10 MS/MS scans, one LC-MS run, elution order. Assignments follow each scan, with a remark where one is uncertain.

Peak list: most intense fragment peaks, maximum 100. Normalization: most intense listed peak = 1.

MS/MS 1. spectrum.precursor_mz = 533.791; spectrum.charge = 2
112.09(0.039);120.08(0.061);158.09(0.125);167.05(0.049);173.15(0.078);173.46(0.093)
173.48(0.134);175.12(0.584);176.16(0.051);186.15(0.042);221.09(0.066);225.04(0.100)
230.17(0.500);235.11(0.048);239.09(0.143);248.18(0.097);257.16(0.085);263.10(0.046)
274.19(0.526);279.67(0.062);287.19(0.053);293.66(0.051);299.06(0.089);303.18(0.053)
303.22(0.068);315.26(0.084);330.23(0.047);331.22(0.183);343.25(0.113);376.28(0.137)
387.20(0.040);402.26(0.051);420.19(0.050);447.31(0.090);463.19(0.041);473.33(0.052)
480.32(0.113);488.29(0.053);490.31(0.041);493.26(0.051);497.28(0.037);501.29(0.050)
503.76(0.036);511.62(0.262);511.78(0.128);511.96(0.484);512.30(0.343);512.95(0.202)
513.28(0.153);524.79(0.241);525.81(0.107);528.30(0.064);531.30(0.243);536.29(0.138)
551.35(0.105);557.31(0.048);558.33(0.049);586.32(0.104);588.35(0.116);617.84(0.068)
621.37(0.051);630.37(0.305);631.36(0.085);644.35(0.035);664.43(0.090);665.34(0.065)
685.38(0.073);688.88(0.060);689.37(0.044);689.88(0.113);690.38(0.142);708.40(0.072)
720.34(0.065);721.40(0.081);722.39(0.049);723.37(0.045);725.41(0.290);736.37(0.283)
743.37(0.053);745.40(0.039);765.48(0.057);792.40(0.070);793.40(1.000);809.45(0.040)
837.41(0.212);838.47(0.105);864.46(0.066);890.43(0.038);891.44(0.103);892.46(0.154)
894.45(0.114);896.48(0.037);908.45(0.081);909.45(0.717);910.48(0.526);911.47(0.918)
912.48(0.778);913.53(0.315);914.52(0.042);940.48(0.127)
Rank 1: (tmt)-TAEVM(diox)VR - 90%
Chemical formula: C41[13C]4H80N11[15N]O15S
Share of listed intensity explained: 32%
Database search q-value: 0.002
Identified fragments: 112.09 immonium R-NH3, 158.09 y1-NH3, 175.12 y1, 230.17 whole tag, 257.16 y2-NH3, 274.19 y2, 303.22 a1, 331.22 b1, 402.26 b2, 420.19 y3-NH3, 513.28 b3-H2O, 524.79 precursor-H2O++, 531.30 b3, 536.29 y4, 630.37 b4, 736.37 y6, 793.40 b5, 892.46 b6

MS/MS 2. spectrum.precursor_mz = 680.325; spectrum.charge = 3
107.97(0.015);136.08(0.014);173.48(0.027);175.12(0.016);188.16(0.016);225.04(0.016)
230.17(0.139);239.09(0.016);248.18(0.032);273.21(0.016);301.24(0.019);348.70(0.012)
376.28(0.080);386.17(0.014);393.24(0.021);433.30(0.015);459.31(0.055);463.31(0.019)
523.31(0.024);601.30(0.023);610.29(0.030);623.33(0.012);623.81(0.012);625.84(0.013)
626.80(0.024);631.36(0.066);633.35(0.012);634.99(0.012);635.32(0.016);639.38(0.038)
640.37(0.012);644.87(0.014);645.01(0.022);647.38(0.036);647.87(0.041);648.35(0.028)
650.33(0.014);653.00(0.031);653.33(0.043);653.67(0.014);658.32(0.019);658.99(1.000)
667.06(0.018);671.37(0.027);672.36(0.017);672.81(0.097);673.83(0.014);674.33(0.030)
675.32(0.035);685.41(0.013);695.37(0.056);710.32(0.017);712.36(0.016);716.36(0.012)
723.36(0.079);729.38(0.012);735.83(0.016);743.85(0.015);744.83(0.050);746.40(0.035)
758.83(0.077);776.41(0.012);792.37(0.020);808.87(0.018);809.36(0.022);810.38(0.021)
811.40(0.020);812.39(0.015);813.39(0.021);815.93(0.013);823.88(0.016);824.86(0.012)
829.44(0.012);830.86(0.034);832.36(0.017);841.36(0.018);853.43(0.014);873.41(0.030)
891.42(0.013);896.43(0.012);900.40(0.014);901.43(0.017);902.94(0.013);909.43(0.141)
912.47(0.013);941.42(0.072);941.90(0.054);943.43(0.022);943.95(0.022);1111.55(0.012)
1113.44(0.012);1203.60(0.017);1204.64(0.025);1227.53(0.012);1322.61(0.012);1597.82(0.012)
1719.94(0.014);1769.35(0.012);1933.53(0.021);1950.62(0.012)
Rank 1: (tmt)-YC(cam)GIPSSNVDGDM(ox)K(tmt) with a sodium ion in place of a proton (+21.982 Da) (unlocalised) - 40%
Identified fragments: 136.08 immonium Y, 230.17 whole tag, 376.28 y1, 393.24 b1, 459.31 y2-CH4SO, 523.31 y2, 610.29 b3, 631.36 y4-CH4SO, 658.99 precursor-CH4SO+++, 674.33 precursor-H2O+++, 695.37 y4, 723.36 b4, 743.85 y12++, 823.88 y13++, 832.36 y5

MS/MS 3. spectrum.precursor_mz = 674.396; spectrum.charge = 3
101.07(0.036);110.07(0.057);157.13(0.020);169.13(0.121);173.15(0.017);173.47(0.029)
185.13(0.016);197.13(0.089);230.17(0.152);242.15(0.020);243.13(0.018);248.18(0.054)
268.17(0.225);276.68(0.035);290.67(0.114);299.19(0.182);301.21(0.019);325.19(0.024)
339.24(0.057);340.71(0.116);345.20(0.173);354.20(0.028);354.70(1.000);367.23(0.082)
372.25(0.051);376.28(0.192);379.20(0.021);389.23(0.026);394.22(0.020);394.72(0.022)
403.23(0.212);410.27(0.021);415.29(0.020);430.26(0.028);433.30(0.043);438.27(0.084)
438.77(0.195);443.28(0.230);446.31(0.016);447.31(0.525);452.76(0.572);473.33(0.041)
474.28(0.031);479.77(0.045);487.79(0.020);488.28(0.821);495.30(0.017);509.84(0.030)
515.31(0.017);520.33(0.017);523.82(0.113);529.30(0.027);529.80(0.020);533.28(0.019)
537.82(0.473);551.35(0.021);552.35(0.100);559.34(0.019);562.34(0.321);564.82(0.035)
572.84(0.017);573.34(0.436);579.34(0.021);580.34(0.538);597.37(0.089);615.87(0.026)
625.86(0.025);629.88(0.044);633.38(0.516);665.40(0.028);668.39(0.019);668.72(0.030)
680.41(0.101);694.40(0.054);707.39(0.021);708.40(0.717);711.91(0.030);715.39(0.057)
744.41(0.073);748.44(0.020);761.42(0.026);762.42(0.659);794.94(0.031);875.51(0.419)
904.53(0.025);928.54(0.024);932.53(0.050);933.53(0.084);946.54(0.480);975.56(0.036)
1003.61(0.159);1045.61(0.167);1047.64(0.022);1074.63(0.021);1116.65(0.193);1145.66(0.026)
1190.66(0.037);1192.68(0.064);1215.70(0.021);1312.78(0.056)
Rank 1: (tmt)-AAAHQPVAVAIEADAK(tmt) picked at isotope +1 - 99%
Chemical formula: C84[13C]8H152N22[15N]2O26
Share of listed intensity explained: 82%
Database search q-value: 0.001
Identified fragments: 101.07 immonium Q, 110.07 immonium H, 157.13 int. AI-CO, 169.13 int. PV-CO, 185.13 int. AI, 197.13 int. PV, 230.17 whole tag, 242.15 int. AVA, 243.13 int. IE, 268.17 int. PVA, 290.67 b4++, 301.21 b1, 325.19 int. QPV, 354.70 b5++, 367.23 int. PVAV, 372.25 b2, 376.28 y1, 394.22 b6-H2O++, 394.72 b6-NH3++, 403.23 b6++, 415.29 a3, 438.27 int. PVAVA, 443.28 b3, 447.31 y2, 452.76 b7++, 479.77 b8-NH3++, 488.28 b8++, 529.30 b9-NH3++, 537.82 b9++, 551.35 int. PVAVAI, 552.35 a4, 562.34 y3, 564.82 b10-NH3++, 573.34 b10++, 580.34 b4, 629.88 b11++, 633.38 y4, 680.41 a5, 694.40 b12++, 708.40 b5, 711.91 y12-H2O++, 744.41 y5-H2O, 762.42 y5, 875.51 y6, 904.53 b7, 928.54 y7-H2O, 946.54 y7, 975.56 b8, 1045.61 y8, 1074.63 b9, 1116.65 y9, 1145.66 b10, 1312.78 y11

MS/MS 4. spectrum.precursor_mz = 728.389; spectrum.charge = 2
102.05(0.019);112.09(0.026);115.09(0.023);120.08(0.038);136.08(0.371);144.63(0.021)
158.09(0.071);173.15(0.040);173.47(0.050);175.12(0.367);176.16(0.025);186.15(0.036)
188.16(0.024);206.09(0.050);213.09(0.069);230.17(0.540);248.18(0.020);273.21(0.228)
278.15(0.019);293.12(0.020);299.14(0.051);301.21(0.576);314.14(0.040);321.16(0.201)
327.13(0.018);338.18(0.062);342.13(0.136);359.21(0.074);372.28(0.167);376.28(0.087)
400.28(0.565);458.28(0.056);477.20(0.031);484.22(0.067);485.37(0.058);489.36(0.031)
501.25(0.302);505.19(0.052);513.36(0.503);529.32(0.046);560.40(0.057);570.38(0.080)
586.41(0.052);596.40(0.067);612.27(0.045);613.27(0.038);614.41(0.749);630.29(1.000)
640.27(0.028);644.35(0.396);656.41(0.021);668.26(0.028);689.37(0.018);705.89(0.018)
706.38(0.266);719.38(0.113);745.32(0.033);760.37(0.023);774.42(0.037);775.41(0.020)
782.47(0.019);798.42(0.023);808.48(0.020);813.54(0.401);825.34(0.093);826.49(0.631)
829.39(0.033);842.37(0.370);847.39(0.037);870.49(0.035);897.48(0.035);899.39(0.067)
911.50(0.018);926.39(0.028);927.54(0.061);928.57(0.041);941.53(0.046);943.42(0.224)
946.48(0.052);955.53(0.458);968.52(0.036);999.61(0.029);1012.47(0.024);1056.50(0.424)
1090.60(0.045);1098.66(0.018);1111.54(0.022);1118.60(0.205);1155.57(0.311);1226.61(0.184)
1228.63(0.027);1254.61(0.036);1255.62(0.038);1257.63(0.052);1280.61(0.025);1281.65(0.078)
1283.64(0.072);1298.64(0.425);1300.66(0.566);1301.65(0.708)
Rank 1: (tmt)-AVLTPDEYYR - 99%
Chemical formula: C64[13C]4H103N14[15N]O20
Share of listed intensity explained: 67%
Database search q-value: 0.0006
Specificity: one end was not made by the enzyme
Identified fragments: 102.05 immonium E, 112.09 immonium R-NH3, 136.08 immonium Y, 158.09 y1-NH3, 175.12 y1, 213.09 int. PD, 230.17 whole tag, 273.21 a1, 293.12 int. EY, 299.14 int. YY-CO, 301.21 b1, 314.14 int. TPD, 321.16 y2-NH3, 327.13 int. YY, 338.18 y2, 342.13 int. PDE, 372.28 a2, 400.28 b2, 484.22 y3-NH3, 485.37 a3, 501.25 y3, 505.19 int. PDEY, 513.36 b3, 586.41 a4, 596.40 b4-H2O, 612.27 y4-H2O, 614.41 b4, 630.29 y4, 668.26 int. PDEYY, 719.38 precursor-H2O++, 745.32 y5, 808.48 b6-H2O, 825.34 y6-NH3, 826.49 b6, 842.37 y6, 926.39 y7-NH3, 927.54 a7, 943.42 y7, 955.53 b7, 1056.50 y8, 1090.60 a8, 1118.60 b8, 1155.57 y9, 1281.65 b9

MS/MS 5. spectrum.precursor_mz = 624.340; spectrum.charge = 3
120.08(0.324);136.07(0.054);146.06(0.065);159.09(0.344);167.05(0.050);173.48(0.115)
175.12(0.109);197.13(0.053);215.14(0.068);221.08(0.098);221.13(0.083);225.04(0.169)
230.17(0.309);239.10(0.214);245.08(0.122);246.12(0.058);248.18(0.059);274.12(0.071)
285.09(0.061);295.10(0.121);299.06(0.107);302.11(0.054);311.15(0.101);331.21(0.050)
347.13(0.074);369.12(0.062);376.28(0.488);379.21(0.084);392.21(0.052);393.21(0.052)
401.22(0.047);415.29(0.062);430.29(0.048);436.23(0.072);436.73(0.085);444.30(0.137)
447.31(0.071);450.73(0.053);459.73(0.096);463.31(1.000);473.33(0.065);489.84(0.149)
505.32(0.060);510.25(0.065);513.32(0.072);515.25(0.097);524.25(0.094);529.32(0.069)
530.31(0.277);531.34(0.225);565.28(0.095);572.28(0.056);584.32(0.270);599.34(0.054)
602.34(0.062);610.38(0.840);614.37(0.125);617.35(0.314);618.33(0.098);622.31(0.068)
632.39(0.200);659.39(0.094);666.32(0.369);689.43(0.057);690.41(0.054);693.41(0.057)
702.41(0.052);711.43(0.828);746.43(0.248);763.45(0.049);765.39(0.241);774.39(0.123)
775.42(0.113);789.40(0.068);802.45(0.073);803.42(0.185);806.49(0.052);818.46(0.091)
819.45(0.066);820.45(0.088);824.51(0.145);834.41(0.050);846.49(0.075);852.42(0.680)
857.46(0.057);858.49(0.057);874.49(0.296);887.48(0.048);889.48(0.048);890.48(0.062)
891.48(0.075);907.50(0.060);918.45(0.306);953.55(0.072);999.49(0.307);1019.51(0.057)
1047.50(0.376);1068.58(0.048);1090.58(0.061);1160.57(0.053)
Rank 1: K(tmt)GDSWDELTFSK(tmt) - 95%
Chemical formula: C79[13C]8H133N17[15N]2O26
Share of listed intensity explained: 49%
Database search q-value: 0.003
Identified fragments: 120.08 immonium F, 159.09 immonium W, 197.13 int. LT-H2O, 215.14 int. LT, 230.17 whole tag, 245.08 int. DE, 246.12 int. SW-CO, 274.12 int. SW, 302.11 int. WD, 376.28 y1, 393.21 b5-H2O++, 415.29 b2, 450.73 b6-H2O++, 459.73 b6++, 463.31 y2, 515.25 b7-H2O++, 524.25 b7++, 530.31 b3, 572.28 b8-NH3++, 599.34 b4-H2O, 610.38 y3, 617.35 b4, 618.33 precursor-H2O+++, 622.31 b9-H2O++, 693.41 y4-H2O, 711.43 y4, 803.42 b5, 824.51 y5, 918.45 b6, 953.55 y6, 1019.51 a7, 1047.50 b7, 1068.58 y7, 1160.57 b8

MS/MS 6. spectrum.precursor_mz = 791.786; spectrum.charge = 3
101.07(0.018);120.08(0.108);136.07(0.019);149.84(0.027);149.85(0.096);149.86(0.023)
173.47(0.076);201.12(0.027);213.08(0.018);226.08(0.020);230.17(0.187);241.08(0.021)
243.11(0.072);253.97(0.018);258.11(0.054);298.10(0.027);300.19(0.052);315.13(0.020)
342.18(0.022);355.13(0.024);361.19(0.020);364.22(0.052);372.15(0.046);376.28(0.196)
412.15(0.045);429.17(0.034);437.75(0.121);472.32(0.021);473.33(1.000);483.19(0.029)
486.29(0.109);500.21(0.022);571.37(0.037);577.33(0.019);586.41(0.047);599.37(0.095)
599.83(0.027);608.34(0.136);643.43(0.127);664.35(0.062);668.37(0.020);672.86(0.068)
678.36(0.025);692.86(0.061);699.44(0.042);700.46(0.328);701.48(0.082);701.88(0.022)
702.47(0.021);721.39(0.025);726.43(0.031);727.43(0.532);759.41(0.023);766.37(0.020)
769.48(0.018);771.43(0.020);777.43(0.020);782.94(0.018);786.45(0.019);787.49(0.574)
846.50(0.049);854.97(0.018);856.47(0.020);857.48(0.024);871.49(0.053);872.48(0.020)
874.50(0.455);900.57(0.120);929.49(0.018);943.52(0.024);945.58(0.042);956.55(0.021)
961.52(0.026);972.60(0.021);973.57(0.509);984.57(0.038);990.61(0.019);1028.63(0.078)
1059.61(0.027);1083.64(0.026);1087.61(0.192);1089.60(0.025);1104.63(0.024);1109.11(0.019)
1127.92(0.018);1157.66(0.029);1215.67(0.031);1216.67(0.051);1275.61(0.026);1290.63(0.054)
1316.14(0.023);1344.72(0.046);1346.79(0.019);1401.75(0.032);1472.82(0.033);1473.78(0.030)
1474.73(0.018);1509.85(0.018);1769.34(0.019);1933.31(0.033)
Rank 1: (tmt)-AANLQFVNQEGAISGGLPK(tmt) picked at isotope +1 - 99%
Chemical formula: C100[13C]8H176N26[15N]2O31
Share of listed intensity explained: 71%
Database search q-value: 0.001
Identified fragments: 101.07 immonium Q, 120.08 immonium F, 230.17 whole tag, 243.11 int. NQ, 258.11 int. QE, 315.13 int. QEG, 342.18 int. VNQ, 361.19 int. FVN, 372.15 int. NQE, 376.28 y1, 429.17 int. NQEG, 473.33 y2, 486.29 b3, 586.41 y3, 599.37 b4, 643.43 y4, 699.44 a5, 700.46 y5, 727.43 b5, 769.48 y6-H2O, 787.49 y6, 846.50 a6, 874.50 b6, 900.57 y7, 945.58 a7, 973.57 b7, 1028.63 y9, 1059.61 a8, 1087.61 b8, 1157.66 y10, 1215.67 b9, 1216.67 b9 isotope, 1344.72 b10, 1401.75 b11

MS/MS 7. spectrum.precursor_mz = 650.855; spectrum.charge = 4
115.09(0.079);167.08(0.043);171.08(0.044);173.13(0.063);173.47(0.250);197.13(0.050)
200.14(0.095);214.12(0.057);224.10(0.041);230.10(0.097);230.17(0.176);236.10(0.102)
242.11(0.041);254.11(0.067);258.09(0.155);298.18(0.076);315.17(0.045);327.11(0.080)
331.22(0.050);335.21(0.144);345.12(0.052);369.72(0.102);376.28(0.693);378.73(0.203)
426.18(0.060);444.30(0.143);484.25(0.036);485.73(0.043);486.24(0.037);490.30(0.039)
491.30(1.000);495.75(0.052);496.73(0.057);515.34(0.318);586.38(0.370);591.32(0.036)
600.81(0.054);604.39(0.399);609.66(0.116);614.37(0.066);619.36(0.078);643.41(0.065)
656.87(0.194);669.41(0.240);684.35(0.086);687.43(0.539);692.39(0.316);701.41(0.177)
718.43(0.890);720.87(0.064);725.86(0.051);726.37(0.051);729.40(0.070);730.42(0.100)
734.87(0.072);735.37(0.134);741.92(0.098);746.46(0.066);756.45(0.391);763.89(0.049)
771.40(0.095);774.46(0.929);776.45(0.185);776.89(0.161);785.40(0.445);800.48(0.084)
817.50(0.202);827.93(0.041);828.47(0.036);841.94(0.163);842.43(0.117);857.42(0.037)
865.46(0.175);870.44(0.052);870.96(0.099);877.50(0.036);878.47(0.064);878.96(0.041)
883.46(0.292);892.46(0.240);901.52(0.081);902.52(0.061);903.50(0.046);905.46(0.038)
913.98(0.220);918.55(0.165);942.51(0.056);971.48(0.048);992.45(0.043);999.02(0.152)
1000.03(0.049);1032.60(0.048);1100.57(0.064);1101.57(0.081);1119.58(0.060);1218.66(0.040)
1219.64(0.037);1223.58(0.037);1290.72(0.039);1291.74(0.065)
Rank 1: not identified

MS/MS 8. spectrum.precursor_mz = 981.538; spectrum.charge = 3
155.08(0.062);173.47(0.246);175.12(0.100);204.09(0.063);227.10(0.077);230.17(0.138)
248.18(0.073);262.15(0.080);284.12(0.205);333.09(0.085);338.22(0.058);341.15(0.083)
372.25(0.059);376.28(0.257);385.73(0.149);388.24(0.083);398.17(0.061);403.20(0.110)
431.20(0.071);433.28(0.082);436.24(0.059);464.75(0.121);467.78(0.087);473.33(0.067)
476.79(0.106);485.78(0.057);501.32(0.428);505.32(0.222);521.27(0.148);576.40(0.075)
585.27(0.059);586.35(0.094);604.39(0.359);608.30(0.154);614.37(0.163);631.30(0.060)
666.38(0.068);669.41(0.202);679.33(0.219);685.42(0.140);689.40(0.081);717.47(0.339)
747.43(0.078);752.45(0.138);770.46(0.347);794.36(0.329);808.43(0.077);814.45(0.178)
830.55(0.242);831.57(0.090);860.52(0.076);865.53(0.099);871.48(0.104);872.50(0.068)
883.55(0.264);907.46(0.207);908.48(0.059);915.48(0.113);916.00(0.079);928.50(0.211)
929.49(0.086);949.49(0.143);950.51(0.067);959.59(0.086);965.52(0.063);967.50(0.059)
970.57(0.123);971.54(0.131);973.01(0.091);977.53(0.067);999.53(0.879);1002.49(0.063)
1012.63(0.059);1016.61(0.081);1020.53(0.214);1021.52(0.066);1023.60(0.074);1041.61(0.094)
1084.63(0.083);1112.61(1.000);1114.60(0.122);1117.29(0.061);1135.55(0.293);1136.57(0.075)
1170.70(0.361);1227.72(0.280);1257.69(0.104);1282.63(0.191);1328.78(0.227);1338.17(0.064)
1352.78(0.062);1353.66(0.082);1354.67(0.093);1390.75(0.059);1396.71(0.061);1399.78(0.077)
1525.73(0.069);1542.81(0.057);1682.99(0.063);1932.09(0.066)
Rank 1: (tmt)-AALEAEGGALPEGFATGPGGEIIVEK(tmt) picked at isotope +1 - 99%
Chemical formula: C126[13C]8H215N29[15N]2O42
Share of listed intensity explained: 42%
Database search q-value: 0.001
Identified fragments: 230.17 whole tag, 284.12 int. PEG, 341.15 int. PGGE, 372.25 b2, 376.28 y1, 505.32 y2, 604.39 y3, 614.37 b4, 685.42 b5, 717.47 y4, 814.45 b6, 830.55 y5, 871.48 b7, 928.50 b8, 959.59 y6, 971.54 a9, 999.53 b9, 1016.61 y7, 1084.63 a10, 1112.61 b10, 1170.70 y9, 1227.72 y10, 1328.78 y11, 1399.78 y12, 1542.81 b14

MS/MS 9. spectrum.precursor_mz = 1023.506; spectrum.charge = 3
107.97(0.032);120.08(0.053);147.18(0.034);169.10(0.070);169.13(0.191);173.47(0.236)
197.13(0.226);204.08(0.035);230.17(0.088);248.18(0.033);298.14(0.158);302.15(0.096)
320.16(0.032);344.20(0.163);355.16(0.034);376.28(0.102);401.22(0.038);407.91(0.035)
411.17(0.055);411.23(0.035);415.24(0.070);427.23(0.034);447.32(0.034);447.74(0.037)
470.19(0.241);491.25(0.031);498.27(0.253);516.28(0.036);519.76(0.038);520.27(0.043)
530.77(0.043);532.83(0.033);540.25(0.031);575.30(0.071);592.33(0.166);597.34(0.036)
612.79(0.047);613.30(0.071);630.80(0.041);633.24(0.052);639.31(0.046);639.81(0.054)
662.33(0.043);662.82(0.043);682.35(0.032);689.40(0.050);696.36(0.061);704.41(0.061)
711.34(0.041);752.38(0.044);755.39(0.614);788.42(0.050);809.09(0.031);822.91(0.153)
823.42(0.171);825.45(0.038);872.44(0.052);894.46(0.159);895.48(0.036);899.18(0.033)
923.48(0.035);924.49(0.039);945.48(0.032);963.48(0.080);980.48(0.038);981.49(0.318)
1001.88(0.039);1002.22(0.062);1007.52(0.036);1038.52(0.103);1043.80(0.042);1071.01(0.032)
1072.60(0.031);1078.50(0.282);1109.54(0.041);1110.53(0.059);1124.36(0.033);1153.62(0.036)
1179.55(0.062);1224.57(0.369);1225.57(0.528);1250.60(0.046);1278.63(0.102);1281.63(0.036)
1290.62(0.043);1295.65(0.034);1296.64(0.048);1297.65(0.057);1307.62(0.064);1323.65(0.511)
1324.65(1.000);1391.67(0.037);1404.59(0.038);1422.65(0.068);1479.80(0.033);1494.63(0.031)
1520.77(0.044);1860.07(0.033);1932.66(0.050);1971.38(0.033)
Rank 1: (tmt)-MYDLAASPAEILAADGATPTK(tmt)DNC(cam)D - 90%
Chemical formula: C125[13C]8H212N30[15N]2O46S2
Share of listed intensity explained: 16%
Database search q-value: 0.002
Specificity: one end was not made by the enzyme
Identified fragments: 230.17 whole tag, 639.31 b3, 752.38 b4, 823.42 b5, 894.46 b6, 963.48 b7-H2O, 981.49 b7, 1078.50 y7, 1179.55 y8, 1250.60 y9, 1278.63 b10, 1307.62 y10, 1422.65 y11

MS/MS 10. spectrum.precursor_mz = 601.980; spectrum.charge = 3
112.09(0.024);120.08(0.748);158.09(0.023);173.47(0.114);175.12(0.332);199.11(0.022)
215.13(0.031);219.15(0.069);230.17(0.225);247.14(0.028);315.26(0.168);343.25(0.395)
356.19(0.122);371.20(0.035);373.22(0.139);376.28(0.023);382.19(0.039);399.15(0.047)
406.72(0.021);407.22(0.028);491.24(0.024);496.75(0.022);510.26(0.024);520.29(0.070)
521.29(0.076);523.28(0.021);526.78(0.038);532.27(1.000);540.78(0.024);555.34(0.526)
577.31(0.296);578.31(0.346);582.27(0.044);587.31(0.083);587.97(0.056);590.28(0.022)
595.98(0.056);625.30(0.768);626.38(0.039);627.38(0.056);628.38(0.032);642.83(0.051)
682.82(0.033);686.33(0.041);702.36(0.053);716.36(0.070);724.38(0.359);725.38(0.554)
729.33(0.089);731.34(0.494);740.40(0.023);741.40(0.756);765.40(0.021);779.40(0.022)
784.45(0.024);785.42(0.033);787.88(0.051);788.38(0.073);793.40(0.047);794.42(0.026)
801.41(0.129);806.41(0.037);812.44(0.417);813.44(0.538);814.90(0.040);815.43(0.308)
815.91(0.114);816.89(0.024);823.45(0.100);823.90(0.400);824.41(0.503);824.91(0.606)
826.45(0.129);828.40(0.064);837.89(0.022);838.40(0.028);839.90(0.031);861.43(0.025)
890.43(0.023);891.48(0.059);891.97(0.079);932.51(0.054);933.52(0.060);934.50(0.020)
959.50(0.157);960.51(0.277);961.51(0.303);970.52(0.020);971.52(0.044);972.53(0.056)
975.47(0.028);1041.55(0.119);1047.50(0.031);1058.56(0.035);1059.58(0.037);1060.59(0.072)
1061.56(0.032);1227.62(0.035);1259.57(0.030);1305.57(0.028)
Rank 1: not identified

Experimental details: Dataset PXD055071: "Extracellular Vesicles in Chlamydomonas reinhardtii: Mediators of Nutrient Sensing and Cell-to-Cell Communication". This one is from Chlamydomonas reinhardtii. The sample: material: extracellular vesicles from culture medium. Proteins were proteolysed with trypsin. Instrument = Orbitrap Fusion; fragmentation = HCD.